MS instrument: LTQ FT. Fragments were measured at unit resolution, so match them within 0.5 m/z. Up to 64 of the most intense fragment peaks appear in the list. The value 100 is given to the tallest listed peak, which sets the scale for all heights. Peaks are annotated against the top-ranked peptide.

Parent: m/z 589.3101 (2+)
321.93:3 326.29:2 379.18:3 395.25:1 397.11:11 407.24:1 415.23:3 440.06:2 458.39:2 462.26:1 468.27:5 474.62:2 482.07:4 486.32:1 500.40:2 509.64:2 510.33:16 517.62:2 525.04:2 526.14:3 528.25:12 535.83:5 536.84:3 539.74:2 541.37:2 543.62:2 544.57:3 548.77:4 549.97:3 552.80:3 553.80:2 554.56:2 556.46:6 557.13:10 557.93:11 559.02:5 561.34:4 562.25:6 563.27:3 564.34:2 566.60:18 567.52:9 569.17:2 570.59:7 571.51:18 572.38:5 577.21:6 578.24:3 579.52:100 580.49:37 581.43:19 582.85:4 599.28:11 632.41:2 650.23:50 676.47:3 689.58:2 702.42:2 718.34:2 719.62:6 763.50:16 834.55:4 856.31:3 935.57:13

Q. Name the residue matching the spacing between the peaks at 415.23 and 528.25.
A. The match is leucine or isoleucine (L/I): gap 113.02, residue mass 113.08.

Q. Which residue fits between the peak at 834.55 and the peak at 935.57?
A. The gap equals 101.02 and corresponds to threonine (T), which has a residue mass of 101.05.

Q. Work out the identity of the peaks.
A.
579.52	y5
650.23	y6
763.50	y7
510.33	b5-H2O
935.57	y9
528.25	b5
397.11	b4-H2O
599.28	b6
562.25	y5-NH3
561.34	y5-H2O
834.55	y8
415.23	b4
632.41	y6-H2O

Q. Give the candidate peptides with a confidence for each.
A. EITALAPSTMK[Oxidation]
How sure: 99%